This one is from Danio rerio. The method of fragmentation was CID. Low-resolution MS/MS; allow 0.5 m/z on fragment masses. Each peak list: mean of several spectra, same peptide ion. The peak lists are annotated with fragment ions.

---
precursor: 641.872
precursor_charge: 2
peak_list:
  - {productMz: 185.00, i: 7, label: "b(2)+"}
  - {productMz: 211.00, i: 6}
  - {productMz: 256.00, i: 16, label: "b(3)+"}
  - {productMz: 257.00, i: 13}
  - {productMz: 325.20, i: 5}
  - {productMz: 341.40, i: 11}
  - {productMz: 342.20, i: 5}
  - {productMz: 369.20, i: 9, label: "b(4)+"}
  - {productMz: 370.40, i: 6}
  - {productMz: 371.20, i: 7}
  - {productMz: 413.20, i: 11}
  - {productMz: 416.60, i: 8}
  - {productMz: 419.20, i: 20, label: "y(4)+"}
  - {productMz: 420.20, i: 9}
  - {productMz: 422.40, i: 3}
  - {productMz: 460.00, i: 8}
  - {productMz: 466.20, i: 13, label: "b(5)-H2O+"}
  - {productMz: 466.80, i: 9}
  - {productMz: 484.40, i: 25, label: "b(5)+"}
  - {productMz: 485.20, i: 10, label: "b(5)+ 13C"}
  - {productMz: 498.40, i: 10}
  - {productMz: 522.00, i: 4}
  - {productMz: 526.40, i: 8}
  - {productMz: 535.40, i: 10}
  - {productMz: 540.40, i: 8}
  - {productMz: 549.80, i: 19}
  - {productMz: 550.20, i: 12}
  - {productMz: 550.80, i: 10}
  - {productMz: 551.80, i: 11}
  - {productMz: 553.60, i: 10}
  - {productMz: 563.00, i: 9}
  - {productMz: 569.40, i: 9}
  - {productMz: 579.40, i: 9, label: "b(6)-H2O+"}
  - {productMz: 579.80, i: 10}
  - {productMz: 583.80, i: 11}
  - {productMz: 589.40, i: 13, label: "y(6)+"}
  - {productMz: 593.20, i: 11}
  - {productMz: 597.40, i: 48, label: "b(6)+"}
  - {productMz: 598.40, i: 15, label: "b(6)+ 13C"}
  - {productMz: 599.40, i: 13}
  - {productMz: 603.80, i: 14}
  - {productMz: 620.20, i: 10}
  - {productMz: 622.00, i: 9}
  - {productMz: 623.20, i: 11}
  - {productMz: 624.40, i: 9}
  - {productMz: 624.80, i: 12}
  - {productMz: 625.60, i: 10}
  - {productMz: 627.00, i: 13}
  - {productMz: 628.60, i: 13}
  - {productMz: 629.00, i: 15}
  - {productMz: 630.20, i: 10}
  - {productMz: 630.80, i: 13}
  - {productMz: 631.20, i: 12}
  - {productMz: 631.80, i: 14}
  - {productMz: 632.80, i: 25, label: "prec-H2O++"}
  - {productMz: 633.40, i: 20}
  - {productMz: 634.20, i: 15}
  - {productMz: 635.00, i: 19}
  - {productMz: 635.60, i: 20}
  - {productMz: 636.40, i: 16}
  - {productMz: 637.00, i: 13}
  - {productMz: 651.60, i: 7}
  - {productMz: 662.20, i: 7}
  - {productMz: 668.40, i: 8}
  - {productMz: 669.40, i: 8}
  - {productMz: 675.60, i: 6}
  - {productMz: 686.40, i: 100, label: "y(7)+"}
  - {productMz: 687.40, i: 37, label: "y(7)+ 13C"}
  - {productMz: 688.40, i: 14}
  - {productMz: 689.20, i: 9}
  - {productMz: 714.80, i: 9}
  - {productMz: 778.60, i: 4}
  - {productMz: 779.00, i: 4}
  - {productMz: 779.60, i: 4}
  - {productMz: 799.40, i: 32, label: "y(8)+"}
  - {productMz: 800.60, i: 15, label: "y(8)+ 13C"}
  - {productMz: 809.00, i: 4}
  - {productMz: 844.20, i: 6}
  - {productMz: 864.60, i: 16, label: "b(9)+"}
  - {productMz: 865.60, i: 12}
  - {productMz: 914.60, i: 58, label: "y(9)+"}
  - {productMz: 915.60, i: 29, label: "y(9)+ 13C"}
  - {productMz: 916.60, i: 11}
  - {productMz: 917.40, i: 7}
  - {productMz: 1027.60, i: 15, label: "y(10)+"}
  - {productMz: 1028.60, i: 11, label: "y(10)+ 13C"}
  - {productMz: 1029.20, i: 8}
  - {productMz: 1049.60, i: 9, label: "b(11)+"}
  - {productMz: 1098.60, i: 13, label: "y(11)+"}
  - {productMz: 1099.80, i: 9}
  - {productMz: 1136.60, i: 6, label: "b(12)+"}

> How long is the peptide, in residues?
The peptide is 13 residues long.

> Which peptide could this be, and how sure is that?
ALAIDLPGLGQSK - 99%

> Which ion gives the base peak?
m/z 686.40 is labelled y(7)+, which refers to the last 7 residues (PGLGQSK), charge 1+.

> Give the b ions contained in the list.
b2, b3, b4, b5, b6, b9, b11 and b12.

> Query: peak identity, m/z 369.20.
m/z 369.20 is assigned as b(4)+, that is, the first 4 residues (ALAI), charge 1+.